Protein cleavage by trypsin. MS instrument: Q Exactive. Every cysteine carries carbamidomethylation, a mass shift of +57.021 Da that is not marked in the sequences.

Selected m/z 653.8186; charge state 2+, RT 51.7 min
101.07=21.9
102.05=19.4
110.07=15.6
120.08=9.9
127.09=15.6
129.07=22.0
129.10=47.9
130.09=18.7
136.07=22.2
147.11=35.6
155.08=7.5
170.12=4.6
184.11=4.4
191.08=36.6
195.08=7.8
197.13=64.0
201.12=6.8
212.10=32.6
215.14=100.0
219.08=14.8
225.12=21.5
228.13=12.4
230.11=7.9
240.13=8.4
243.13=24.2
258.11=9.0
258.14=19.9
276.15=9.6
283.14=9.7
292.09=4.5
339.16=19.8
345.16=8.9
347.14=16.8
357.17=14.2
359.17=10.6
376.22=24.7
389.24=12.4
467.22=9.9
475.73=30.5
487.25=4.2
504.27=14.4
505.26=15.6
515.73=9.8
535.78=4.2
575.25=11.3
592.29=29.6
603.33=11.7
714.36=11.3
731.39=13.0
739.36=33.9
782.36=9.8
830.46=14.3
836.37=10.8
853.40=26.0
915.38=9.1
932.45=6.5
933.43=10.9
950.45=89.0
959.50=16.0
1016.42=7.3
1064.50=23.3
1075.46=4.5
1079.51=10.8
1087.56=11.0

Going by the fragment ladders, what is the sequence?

Precursor at m/z 653.8186 and 2+, hence neutral mass 1305.623 Da.

y-ion series, C-terminus onward, starting at 19.018 (water plus a proton):
y1 147.11: +128.09 = K
y3 376.22: +229.11 = a gap (could be Q + T, in either order)
y4 505.26: +129.04 = E
y5 592.29: +87.03 = S
y6 739.36: +147.07 = F
y7 853.40: +114.04 = N
y8 950.45: +97.05 = P
y9 1064.50: +114.05 = N
Delta (MH+ - last y): 242.13 = a gap (could be E + L/I, or K + N, in either order)

b ladder, starting at 1.007 for a proton, read from the N-terminus:
b2 243.13: +242.12 = a gap (could be E + L/I, or K + N, in either order)
b3 357.17: +114.04 = N

The steps fix (242.12 Da)NPNFSE(229.11 Da)K, where a mass stands for residues that they leave open.

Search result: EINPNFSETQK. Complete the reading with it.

EI weighs 242.127, for the gap of 242.12.
TQ weighs 229.106, for the gap of 229.11.
The peptide's calculated mass is 1305.620 Da.

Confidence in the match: 0.99
Peak annotations: immonium Q at 101.07, a1 at 102.05, immonium F at 120.08, y1-H2O at 129.10, y1-NH3 at 130.09, y1 at 147.11, internal-NP-CO at 184.11, internal-NP at 212.10, a2 at 215.14, b2-H2O at 225.12, internal-IN at 228.13, internal-TQ at 230.11, b2 at 243.13, y2-NH3 at 258.14, b3-H2O at 339.16, b3 at 357.17, internal-PNF at 359.17, y3 at 376.22, y8-NH3 2+ at 467.22, y8 2+ at 475.73, y4-H2O at 487.25, y4 at 505.26, internal-PNFSE at 575.25, y5 at 592.29, y6 at 739.36, y7-NH3 at 836.37, y7 at 853.40, y8-NH3 at 933.43, y8 at 950.45, y9 at 1064.50